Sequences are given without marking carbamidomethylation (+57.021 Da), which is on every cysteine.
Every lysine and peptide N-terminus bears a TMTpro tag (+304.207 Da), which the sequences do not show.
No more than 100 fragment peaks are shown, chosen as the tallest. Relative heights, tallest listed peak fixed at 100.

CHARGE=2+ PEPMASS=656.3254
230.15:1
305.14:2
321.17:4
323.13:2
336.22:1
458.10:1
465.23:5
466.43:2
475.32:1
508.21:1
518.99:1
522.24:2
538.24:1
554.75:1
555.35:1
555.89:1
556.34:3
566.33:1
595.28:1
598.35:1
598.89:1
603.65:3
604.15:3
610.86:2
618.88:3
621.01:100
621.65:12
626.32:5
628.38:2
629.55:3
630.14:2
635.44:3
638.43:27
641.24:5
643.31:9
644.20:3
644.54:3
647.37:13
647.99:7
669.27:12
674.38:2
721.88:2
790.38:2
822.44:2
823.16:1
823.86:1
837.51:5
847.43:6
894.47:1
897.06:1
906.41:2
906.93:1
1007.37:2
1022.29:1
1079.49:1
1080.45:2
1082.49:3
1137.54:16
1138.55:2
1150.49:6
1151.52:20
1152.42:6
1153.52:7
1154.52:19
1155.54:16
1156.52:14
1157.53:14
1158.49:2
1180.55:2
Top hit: CGFPAGQDR
Probability: 0.99
Runners-up: nothing close
Formula: C49[13C]7H87N15[15N]2O17S
Theoretical neutral mass: 1310.6362 Da
Backbone bonds with an ion: 6 of 8
Species: Streptomyces formicae
Order not shown by the fragments: P4-A5, Q7-D8
Assigned peaks:
| m/z | ion |
|---|---|
| 465.23 | b1 |
| 522.24 | b2 |
| 626.32 | y6-NH3 |
| 641.24 | a3 |
| 643.31 | y6 |
| 644.20 | y6 M+1 |
| 647.37 | precursor-H2O^2+ |
| 669.27 | b3 |
| 837.51 | b5 |
| 847.43 | y8 |
| 894.47 | b6 |
| 1137.54 | b8 |
| 1138.55 | b8 M+1 |

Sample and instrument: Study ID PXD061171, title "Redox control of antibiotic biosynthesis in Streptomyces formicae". Species sampled: Streptomyces formicae. The sample: material: whole-cell biomass; medium: SFM agar; time: 5 days growth. For digestion, trypsin was used. Acquisition: CID on Orbitrap Eclipse. The fragment scans are low resolution (about ±0.5 m/z).